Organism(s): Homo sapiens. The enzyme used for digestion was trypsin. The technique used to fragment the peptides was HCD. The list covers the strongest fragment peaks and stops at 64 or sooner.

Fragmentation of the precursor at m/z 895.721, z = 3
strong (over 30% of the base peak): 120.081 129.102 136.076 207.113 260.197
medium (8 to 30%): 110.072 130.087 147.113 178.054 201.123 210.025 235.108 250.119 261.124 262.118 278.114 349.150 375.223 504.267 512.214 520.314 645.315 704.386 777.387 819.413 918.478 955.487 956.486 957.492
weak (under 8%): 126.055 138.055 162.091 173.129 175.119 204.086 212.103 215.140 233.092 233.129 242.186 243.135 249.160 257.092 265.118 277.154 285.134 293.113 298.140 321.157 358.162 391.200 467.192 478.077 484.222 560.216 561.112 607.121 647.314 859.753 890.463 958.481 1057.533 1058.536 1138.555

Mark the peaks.
207.113 (a2) | 136.076 (immonium Y) | 260.197 (y2) | 129.102 (y1-H2O) | 120.081 (immonium F) | 235.108 (b2) | 147.113 (y1) | 250.119 (int NY-CO) | 819.413 (y7) | 110.072 (immonium H) | 349.150 (b3) | 130.087 (y1-NH3) | 704.386 (y6) | 201.123 (int SI) | 375.223 (y3) | 504.267 (y4) | 262.118 (int FN) | 918.478 (y8) | 512.214 (b4) | 278.114 (int NY) | 243.135 (int IE) | 1138.555 (y10) | 285.134 (int FH) | 215.140 (int IE-CO) | 242.186 (y2-H2O) | 391.200 (int NYI) | 249.160 (int YI-CO) | 277.154 (int YI) | 173.129 (int SI-CO) | 321.157 (a3) | 358.162 (int IED) | 484.222 (a4)

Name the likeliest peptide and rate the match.
SFNYIEFHC[Carbamidomethyl]SM[Oxidation]DGYVDSIEDLK
P(correct): 99%

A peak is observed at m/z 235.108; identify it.
The peak at m/z 235.108 is b2: the first 2 residues (SF), charge 1+.

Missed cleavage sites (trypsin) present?
None present.

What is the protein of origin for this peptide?
Epididymal secretory protein E3-beta (EDDM3B, P56851), residues 119 to 140.

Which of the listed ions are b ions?
b2, b3 and b4.